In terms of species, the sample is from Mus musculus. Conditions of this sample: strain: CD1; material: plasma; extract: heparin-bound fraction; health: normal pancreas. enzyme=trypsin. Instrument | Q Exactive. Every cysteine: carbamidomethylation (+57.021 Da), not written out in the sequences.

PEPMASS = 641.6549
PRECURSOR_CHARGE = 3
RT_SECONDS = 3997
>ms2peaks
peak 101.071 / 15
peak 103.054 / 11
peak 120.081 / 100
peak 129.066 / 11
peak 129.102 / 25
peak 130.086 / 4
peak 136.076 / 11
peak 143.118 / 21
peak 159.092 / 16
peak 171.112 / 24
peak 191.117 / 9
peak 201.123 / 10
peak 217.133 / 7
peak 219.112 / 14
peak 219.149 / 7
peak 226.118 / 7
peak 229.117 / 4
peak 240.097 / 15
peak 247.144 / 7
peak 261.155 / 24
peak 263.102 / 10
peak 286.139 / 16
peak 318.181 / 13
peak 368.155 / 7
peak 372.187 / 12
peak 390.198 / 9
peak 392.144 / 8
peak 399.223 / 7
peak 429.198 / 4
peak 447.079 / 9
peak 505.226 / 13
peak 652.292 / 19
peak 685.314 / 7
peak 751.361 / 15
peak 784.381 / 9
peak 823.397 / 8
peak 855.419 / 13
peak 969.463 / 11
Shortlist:
  VADIEQQAVFAVFDENK	0.99
Modifications: none
Monoisotopic mass: 1921.9422 Da
Precursor error: +0.4 ppm
Share of listed intensity explained: 80%
Protein match: Coagulation factor V (F5, O88783)
Location: 537-553
Species: Mus musculus
Measured neutral mass: 1921.943 Da
Peaks accounted for: Q immonium 101.071, F immonium 120.081, y1-H2O 129.102, y1-NH3 130.086, a2 143.118, b2 171.112, internal FA-CO 191.117, internal DI-CO 201.123, internal FA 219.112, internal VF-CO 219.149, internal DI 229.117, internal VF 247.144, y2 261.155, internal FD 263.102, b3 286.139, internal AVF 318.181, y3-H2O 372.187, y3 390.198, internal FDE 392.144, b4 399.223, internal ADIE 429.198, y4 505.226, y5 652.292, y6 751.361, b7 784.381, b8 855.419, y8 969.463